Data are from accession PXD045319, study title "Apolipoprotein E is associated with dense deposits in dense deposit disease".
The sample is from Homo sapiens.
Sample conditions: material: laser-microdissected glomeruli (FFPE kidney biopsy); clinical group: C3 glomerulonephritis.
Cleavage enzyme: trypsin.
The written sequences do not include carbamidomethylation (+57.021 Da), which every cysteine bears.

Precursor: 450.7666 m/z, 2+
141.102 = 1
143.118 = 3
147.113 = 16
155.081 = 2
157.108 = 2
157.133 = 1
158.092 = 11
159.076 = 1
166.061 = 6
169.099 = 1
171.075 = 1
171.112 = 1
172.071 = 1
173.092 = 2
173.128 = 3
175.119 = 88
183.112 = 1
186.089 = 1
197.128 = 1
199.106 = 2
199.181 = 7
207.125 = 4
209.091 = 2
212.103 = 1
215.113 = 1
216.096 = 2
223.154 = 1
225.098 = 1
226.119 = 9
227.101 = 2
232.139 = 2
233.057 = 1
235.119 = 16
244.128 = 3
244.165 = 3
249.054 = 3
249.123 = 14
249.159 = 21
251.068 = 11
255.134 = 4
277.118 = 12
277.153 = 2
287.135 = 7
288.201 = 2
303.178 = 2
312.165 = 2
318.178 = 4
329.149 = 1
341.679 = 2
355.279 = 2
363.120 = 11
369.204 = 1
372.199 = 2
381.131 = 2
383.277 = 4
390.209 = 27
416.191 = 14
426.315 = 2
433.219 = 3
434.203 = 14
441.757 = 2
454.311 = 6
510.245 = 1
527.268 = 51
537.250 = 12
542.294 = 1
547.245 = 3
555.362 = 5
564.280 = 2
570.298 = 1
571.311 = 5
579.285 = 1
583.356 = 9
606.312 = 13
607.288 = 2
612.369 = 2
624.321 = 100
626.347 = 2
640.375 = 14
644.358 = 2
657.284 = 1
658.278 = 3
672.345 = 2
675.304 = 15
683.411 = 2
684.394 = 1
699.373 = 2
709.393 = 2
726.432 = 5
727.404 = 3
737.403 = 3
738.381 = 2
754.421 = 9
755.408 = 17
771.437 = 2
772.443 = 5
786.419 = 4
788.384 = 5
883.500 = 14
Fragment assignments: nothing assigned
Hits: unidentified
Measured neutral mass: 899.519 Da